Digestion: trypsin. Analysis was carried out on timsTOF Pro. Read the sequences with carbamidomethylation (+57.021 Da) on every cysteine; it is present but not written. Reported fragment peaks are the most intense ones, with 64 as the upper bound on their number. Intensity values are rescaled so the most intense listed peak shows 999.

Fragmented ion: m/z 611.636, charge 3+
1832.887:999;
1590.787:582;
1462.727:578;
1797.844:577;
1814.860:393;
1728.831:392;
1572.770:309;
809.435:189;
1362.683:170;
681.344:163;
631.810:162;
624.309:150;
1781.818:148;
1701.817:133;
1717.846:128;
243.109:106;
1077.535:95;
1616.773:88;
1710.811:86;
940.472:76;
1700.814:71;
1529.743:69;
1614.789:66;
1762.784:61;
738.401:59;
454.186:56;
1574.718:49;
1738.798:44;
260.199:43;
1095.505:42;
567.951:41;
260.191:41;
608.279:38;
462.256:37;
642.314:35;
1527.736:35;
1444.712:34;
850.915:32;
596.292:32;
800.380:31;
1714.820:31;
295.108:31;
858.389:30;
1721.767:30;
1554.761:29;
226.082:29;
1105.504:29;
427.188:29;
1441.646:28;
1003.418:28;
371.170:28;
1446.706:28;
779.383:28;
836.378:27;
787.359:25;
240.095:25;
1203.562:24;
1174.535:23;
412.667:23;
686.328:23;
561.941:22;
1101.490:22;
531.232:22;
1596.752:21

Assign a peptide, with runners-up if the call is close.
NQQTVANHMAIYSDLK
Estimated confidence: 99%

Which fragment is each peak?
226.082 b2-NH3
243.109 b2
260.199 y2
371.170 b3
454.186 internal ANHM
462.256 y4
596.292 y10 2+
624.309 b6-H2O
631.810 y11 2+
642.314 b6
681.344 y12 2+
686.328 b12 2+
738.401 y6
787.359 b14 2+
809.435 y7
850.915 y15-H2O 2+
940.472 y8
1077.535 y9
1095.505 b10
1174.535 y10-NH3
1441.646 b13-NH3
1444.712 y13-H2O
1462.727 y13
1572.770 y14-H2O
1590.787 y14
1700.814 y15-H2O
1701.817 y15-NH3
1832.887 p

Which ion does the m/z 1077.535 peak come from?
m/z 1077.535 is assigned as y9, that is, the last 9 residues (HMAIYSDLK), charge 1+.

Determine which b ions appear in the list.
b2, b3, b6, b10, b12 and b14.

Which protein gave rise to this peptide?
Sulfatase (Amuc_1074, B2UR15), residues 244 to 259.

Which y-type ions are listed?
y2, y4, y6, y7, y8, y9, y10, y11, y12, y13 and y14.